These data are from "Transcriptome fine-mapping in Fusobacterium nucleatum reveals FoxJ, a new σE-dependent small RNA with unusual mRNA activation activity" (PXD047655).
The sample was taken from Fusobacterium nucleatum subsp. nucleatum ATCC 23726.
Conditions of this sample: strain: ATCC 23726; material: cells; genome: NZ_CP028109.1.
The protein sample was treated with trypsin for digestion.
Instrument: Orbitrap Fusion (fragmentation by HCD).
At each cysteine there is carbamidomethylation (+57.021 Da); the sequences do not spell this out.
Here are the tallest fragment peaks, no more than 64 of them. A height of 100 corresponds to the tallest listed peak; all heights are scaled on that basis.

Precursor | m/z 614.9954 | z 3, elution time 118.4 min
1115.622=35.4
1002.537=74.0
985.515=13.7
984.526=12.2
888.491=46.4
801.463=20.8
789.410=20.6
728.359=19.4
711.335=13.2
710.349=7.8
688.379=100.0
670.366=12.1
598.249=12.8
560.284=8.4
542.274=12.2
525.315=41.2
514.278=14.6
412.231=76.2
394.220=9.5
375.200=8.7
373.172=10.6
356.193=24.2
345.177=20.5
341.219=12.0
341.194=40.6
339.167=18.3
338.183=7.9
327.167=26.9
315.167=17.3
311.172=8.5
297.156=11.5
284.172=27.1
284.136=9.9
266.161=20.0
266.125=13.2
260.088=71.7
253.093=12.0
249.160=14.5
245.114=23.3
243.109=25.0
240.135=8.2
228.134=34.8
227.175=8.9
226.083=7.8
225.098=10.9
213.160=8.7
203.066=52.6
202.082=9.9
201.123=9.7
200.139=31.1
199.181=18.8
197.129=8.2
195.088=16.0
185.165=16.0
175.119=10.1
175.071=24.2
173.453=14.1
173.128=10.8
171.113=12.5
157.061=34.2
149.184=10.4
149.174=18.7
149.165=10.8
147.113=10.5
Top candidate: SDGLQNLINSIYIAGHK (almost certain, 99%)
Modified residues: none
Calculated monoisotopic mass: 1841.9636 Da
Precursor mass error: +0.4 ppm
Bonds covered: 13 of 16
Protein's organism: Fusobacterium nucleatum
Ion assignments:
147.11 y1
284.17 y2
341.19 y3
412.23 y4
525.32 y5
688.38 y6
801.46 y7
888.49 y8
1002.54 y9
1115.62 y10
203.07 b2
260.09 b3
373.17 b4
728.36 b7
266.16 y2-H2O
394.22 y4-H2O
984.53 y9-H2O
985.52 y9-NH3
598.25 b6-NH3
710.35 b7-H2O
711.34 b7-NH3
175.07 a2
345.18 a4
171.11 int. GL
173.13 int. SI-CO
195.09 int. GH
199.18 int. LI-CO
200.14 int. NL-CO
201.12 int. SI
202.08 int. NS
227.18 int. LI
228.13 int. NL
243.11 int. QN
266.13 int. AGH
297.16 int. INS-H2O
315.17 int. INS
341.22 int. NLI
356.19 int. LQN